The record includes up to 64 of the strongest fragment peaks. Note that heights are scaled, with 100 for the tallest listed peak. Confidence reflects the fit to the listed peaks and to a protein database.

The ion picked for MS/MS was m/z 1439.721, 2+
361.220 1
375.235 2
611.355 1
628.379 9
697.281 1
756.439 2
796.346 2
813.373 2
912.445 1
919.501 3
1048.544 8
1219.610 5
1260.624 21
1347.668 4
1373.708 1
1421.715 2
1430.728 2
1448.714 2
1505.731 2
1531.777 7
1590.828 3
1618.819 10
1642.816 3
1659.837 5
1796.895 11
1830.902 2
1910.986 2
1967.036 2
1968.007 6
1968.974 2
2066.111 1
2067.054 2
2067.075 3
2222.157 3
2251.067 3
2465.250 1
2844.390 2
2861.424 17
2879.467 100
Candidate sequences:
#1 VGEENQGVVGLHQTGIPDEYQPGLSVR | 99%
PTMs: none
Formula: C124H196N36O43
Monoisotopic mass: 2877.4257 Da
Explained intensity: 44%
Protein match: Major membrane protein I (mmpI3, A0ABY3YTV6)
Protein positions: 408-434
Taxon: Streptomyces rimosus
Precursor neutral mass: 2877.427 Da
Matched peaks:
y3: 361.220
y6: 628.379
y7: 756.439
y8: 919.501
y9: 1048.544
y11: 1260.624
y12: 1373.708
y13: 1430.728
y14: 1531.777
y15: 1659.837
y16: 1796.895
y21: 2222.157
b8: 813.373
b9: 912.445
b12: 1219.610
b13: 1347.668
b14: 1448.714
b15: 1505.731
b16: 1618.819
b18: 1830.902
b21: 2251.067
y6-NH3: 611.355
y15-NH3: 1642.816
b7-NH3: 697.281
b8-NH3: 796.346
a16: 1590.828

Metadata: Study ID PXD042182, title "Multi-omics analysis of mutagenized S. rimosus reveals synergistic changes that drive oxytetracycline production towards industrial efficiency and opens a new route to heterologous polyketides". This one is from Streptomyces rimosus subsp. rimosus. Sample conditions: material: cells. Digest: trypsin. Acquisition instrument: Q Exactive HF. These are deconvoluted peaks, so an ion of higher charge, the precursor included, can appear at its 1+ m/z.